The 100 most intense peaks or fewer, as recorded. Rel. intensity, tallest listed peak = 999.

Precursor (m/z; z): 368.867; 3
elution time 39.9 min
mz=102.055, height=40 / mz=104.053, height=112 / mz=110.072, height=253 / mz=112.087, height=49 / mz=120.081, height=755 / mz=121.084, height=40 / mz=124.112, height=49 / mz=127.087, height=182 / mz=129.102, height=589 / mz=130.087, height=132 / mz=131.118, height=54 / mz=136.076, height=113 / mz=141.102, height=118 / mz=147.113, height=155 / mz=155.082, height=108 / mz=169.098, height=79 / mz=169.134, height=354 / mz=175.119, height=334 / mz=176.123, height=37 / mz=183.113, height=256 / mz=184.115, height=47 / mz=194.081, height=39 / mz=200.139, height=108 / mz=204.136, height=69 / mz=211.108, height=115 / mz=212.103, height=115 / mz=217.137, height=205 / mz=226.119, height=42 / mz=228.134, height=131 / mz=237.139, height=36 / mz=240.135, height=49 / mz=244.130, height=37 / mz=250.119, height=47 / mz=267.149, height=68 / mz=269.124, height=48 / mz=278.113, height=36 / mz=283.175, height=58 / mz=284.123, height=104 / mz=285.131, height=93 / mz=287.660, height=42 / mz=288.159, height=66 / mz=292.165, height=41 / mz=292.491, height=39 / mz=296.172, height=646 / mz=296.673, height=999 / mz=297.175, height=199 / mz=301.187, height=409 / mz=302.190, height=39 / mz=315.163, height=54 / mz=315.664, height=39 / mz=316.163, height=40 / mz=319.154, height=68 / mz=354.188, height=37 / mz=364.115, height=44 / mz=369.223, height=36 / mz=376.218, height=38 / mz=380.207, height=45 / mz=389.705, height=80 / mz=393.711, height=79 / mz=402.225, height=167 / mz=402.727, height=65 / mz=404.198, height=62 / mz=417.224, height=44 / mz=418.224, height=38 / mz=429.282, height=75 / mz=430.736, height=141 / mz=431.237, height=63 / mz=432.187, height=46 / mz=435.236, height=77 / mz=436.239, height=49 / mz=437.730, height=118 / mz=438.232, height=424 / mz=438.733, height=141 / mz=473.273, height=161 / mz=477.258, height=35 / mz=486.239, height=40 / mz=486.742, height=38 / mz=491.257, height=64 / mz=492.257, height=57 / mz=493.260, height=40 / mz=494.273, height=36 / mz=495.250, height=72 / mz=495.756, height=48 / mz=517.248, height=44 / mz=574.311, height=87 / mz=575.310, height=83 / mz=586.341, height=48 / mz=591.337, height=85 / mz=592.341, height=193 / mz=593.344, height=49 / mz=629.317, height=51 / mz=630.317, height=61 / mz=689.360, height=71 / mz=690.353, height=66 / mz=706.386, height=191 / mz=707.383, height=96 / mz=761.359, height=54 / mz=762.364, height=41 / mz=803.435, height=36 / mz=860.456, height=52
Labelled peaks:
ion	m/z
imm. M	104.053
y1-H2O	129.102
y1-NH3	130.087
imm. Y	136.076
y1	147.113
y2	204.136
a2	217.137
int GPN	269.124
y3-H2O	283.175
y5-NH3++	288.159
y5++	296.673
y5++ isotope	297.175
y3	301.187
y3 isotope	302.190
y7-NH3++	393.711
y7++	402.225
y7++ isotope	402.727
y4	429.282
y8++	430.736
y8++ isotope	431.237
int GPNY	432.187
y5	592.341
y5 isotope	593.344
y6-NH3	689.360
y6	706.386
y7	803.435
y8	860.456
Proposed peptide: IMGPNYKPGK - 0.99
Modified residues: none; Chemical formula: C50H81N13O13S; Matched intensity: 38%; Cleavages seen: 8 of 9; Protein: Tr-type G domain-containing protein (DPMN_107685, A0A9D4K7C8); Position in protein: 423-432; Residues the ladder does not order: I1-M2

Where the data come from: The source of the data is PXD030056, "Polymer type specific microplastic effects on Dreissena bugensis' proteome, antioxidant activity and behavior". The biological source of the sample is Dreissena rostriformis bugensis. The sample: material: digestive gland. The digest was prepared with trypsin. MS instrument: Q Exactive HF-X.